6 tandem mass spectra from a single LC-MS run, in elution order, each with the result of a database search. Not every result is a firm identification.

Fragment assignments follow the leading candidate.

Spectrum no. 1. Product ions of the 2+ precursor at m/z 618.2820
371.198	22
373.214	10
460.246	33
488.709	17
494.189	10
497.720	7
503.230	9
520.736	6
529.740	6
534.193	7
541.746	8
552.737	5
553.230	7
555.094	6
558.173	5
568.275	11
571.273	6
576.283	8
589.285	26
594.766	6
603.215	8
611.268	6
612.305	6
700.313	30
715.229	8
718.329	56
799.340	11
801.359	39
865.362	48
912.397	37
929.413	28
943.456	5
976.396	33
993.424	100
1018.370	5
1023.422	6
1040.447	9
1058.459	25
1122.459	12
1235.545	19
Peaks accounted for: no assignments
Plausible peptides: no peptide assigned

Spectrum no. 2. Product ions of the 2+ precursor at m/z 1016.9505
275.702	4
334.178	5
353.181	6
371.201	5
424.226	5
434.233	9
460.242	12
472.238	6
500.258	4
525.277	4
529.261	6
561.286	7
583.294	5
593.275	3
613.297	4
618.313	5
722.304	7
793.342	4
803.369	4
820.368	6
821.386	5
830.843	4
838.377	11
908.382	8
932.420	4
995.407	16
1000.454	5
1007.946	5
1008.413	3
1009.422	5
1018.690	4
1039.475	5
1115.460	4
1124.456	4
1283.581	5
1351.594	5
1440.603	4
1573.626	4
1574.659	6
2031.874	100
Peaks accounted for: no assignments
Plausible peptides: no confident match

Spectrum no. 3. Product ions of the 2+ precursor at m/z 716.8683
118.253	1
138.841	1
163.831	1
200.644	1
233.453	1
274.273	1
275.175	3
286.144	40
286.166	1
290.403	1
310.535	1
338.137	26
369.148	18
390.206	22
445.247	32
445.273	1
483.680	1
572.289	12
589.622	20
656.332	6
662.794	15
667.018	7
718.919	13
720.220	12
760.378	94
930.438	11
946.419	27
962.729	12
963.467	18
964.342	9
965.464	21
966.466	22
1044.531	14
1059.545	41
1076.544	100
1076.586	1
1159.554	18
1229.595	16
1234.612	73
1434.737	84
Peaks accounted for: no assignments
Plausible peptides: no peptide assigned

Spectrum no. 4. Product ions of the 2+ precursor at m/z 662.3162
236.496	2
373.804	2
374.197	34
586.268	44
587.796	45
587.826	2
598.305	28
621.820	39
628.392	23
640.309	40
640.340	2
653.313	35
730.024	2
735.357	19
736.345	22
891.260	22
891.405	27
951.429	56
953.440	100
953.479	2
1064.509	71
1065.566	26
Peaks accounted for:
y4	598.31
y5 +H	735.36
y7 +SE	951.43
y8 +L	1064.51
parent-18(2+)	653.31
Plausible peptides:
- C(+57.02)VLSEHFFER: fairly high

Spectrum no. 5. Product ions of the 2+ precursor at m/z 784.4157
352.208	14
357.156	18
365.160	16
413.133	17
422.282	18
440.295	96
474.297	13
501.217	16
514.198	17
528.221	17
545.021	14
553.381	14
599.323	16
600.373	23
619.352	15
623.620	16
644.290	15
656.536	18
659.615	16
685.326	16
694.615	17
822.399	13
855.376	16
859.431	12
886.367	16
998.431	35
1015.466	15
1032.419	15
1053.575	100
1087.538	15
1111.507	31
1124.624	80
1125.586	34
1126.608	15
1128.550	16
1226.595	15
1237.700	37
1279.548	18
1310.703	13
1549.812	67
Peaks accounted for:
y4	440.30
y5 +L	553.38
y9	1053.58
y10 +A	1124.62
y11 +I	1237.70
y11(2+)	619.35
b6	644.29
b9 +ELE	1015.47
b10 +L	1128.55
b9-17	998.43
b10-17	1111.51
Plausible peptides:
- NSEIAEELELPPVK: medium
- NTDIAEELELPPVK: very low

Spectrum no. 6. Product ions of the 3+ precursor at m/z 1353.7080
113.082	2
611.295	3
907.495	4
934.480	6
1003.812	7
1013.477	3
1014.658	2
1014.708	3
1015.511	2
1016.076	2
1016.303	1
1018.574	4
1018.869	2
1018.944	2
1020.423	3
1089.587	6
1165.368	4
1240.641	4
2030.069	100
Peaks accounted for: no assignments
Plausible peptides: no confident match

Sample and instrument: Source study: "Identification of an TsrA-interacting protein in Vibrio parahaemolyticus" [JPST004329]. TsrA-His6 immobilised on Ni-NTA beads and incubated with V. parahaemolyticus lysate; bound proteins separated by SDS-PAGE, Coomassie stained, ~17 kDa band excised for LC-MS/MS protein identification. The digesting enzyme was trypsin.